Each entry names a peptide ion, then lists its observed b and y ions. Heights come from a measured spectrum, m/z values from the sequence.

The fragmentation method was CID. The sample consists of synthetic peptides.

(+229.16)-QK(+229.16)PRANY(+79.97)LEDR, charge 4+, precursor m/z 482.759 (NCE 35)
889.345=20 = y6
819.942=10 = b9^2
775.302=20 = y5
755.421=20 = b8^2
698.879=30 = b7^2
607.272=30 = y9^2
585.306=1000 = b10^3
577.364=10 = b6^2
558.745=220 = y8^2
546.964=540 = b9^3
532.273=40 = y4
524.270=10 = y10^3
520.342=90 = b5^2
503.950=130 = b8^3
484.824=20 = b4^2
466.255=190 = b7^3
419.188=40 = y3
406.773=10 = b3^2
385.245=130 = b6^3
358.229=130 = b1
347.231=30 = b5^3
323.552=100 = b4^3
290.146=140 = y2
175.119=110 = y1

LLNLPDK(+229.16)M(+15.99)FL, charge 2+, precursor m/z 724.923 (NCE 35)
1222.670=30 = y8
1108.627=90 = y7
1023.640=50 = b7
995.543=1000 = y6
898.491=30 = y5
783.464=40 = y4
668.381=180 = y9^2
666.382=20 = b6
659.376=320 = b9^2
611.839=170 = y8^2
585.841=80 = b8^2
554.817=100 = y7^2
551.355=10 = b5
498.275=270 = y6^2
454.302=150 = b4
426.206=150 = y3
341.218=250 = b3
227.175=20 = b2

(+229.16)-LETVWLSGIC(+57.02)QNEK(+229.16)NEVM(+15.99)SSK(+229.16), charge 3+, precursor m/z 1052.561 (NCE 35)
1407.214=500 = y20^2
1342.693=500 = y19^2
1242.635=500 = y17^2
1230.154=500 = b17^2
1228.714=500 = b9
1180.620=750 = b16^2
1149.595=250 = y16^2
1115.630=250 = b8
1093.053=500 = y15^2
1058.608=250 = b7
1021.027=1000 = y13^2
971.576=750 = b6
964.484=500 = y12^2
858.492=750 = b5
698.897=250 = y8^2
672.413=750 = b4
573.345=500 = b3
472.297=500 = b2

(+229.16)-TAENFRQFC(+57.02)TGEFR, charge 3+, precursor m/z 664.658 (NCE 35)
1044.457=40 = y8
916.398=40 = y7
909.428=80 = b13^2
835.893=1000 = b12^2
831.378=50 = y13^2
792.409=30 = b5
771.372=120 = b11^2
769.330=50 = y6
742.861=40 = b10^2
731.338=130 = y11^2
692.337=40 = b9^2
645.341=100 = b4
612.322=40 = b8^2
609.299=60 = y5
600.783=20 = y9^2
538.788=30 = b7^2
531.298=90 = b3
508.251=30 = y4
474.759=80 = b6^2
402.255=30 = b2
331.218=20 = b1
322.187=270 = y2
305.153=30 = y5^2

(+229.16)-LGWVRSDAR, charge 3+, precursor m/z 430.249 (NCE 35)
586.355=30 = b3
557.814=20 = b8^2
522.295=1000 = b7^2
473.746=10 = y8^2
448.215=10 = y4
246.156=340 = y2
175.119=20 = y1

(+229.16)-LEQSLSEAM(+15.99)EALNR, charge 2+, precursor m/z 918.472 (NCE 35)
1016.546=10 = b7
887.504=1000 = b6
473.283=20 = y4
472.297=20 = b2

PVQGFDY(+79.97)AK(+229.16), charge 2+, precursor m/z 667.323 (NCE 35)
1009.459=1000 = y6
958.371=210 = b8
952.438=370 = y5
887.333=90 = b7
805.369=760 = y4
690.343=600 = y3
644.304=370 = b6
618.797=330 = y8^2
569.263=640 = y7^2
529.277=160 = b5
505.233=50 = y6^2
476.723=70 = y5^2
447.313=620 = y2
403.188=160 = y4^2
382.208=90 = b4
376.276=610 = y1
325.187=320 = b3
197.128=30 = b2

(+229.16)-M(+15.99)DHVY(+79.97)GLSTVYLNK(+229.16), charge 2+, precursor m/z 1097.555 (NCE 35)
1818.833=140 = b13
1817.904=120 = y13
1704.791=170 = b12
1702.877=100 = y12
1591.707=260 = b11
1565.818=30 = y11
1466.749=30 = y10
1428.643=100 = b10
1329.575=80 = b9
1228.527=100 = b8
1223.720=90 = y9
1166.698=150 = y8
1141.495=150 = b7
1053.614=1000 = y7
1028.411=220 = b6
971.390=250 = b5
966.582=290 = y6
909.920=230 = b13^2
865.534=160 = y5
851.942=130 = y12^2
796.357=70 = b11^2
783.413=140 = y11^2
766.466=90 = y4
728.360=20 = b4
714.825=140 = b10^2
665.291=10 = b9^2
629.291=100 = b3
614.767=50 = b8^2
612.363=50 = y9^2
603.403=310 = y3
583.853=30 = y8^2
571.251=20 = b7^2
527.311=40 = y7^2
490.319=90 = y2
377.206=200 = b1
376.276=620 = y1

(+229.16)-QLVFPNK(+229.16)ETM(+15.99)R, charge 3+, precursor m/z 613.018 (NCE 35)
1120.598=49 = y7
928.545=33 = b6
831.968=361 = b10^2
814.502=16 = b5
758.450=541 = b9^2
740.413=426 = y10^2
717.450=558 = b4
707.927=1000 = b8^2
683.871=229 = y9^2
643.405=361 = b7^2
634.337=197 = y8^2
570.381=656 = b3
560.803=246 = y7^2
552.245=82 = y4
512.276=33 = y6^2
471.313=410 = b2
455.255=49 = y5^2
423.202=295 = y3
358.229=377 = b1
175.119=33 = y1

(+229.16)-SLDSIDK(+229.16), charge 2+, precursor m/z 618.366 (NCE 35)
919.530=100 = y6
860.456=710 = b6
806.446=130 = y5
745.429=80 = b5
691.419=790 = y4
632.345=70 = b4
545.313=1000 = b3
491.303=110 = y2
430.286=80 = b2
376.276=730 = y1
317.202=100 = b1

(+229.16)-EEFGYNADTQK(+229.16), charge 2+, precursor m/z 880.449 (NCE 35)
1401.685=140 = y10
1384.622=120 = b10
1272.642=270 = y9
1256.563=60 = b9
1155.516=960 = b8
1125.574=270 = y8
1068.552=90 = y7
1040.489=120 = b7
969.452=160 = b6
905.489=200 = y6
855.409=180 = b5
791.446=140 = y5
720.409=140 = y4
692.345=150 = b4
636.825=30 = y9^2
635.324=190 = b3
605.382=1000 = y3
504.334=80 = y2
488.255=320 = b2
376.276=200 = y1
359.213=160 = b1

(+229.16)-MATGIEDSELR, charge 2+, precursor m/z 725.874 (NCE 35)
1276.629=130 = b10
1163.545=490 = b9
1090.537=250 = y10
1034.503=60 = b8
1019.500=180 = y9
947.471=1000 = b7
918.453=140 = y8
861.431=30 = y7
832.444=230 = b6
748.347=60 = y6
703.401=380 = b5
619.305=170 = y5
590.317=130 = b4
533.295=110 = b3
504.278=930 = y4
432.248=140 = b2
431.219=10 = y7^2
417.246=10 = y3
361.211=170 = b1
288.203=450 = y2

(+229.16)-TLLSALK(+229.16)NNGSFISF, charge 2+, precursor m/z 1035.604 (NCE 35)
1739.989=20 = y14
1626.905=40 = y13
1557.937=20 = b11
1513.821=100 = y12
1470.904=10 = b10
1426.789=60 = y11
1413.883=20 = b9
1355.752=60 = y10
1299.840=50 = b8
1242.668=90 = y9
1185.797=120 = b7
953.064=520 = b14^2
909.548=1000 = b13^2
885.410=20 = y8
870.498=610 = y14^2
853.006=790 = b12^2
828.539=100 = b6
813.956=30 = y13^2
779.472=390 = b11^2
771.367=220 = y7
757.414=40 = y12^2
735.956=120 = b10^2
715.455=90 = b5
713.898=20 = y11^2
707.445=320 = b9^2
657.324=10 = y6
650.424=50 = b8^2
644.418=80 = b4
593.402=70 = b7^2
557.386=120 = b3
513.271=30 = y4
444.302=80 = b2
331.218=30 = b1

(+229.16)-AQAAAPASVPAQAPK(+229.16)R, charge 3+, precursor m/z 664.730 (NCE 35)
1421.843=20 = y12
1363.753=10 = b13
1350.806=100 = y11
1253.753=20 = y10
1182.716=40 = y9
1164.657=10 = b11
1095.684=20 = y8
996.568=1000 = b9
909.536=100 = b15^2
899.562=60 = y6
897.499=160 = b8
846.491=200 = y15^2
828.525=50 = y5
810.467=70 = b7
782.462=260 = y14^2
746.943=260 = y13^2
739.430=20 = b6
711.425=260 = y12^2
700.467=70 = y4
675.906=480 = y11^2
642.377=820 = b5
629.430=110 = y3
627.380=30 = y10^2
591.861=70 = y9^2
571.340=330 = b4
548.345=70 = y8^2
500.303=210 = b3
429.266=150 = b2
414.766=20 = y5^2
350.737=20 = y4^2
315.218=20 = y3^2
301.207=100 = b1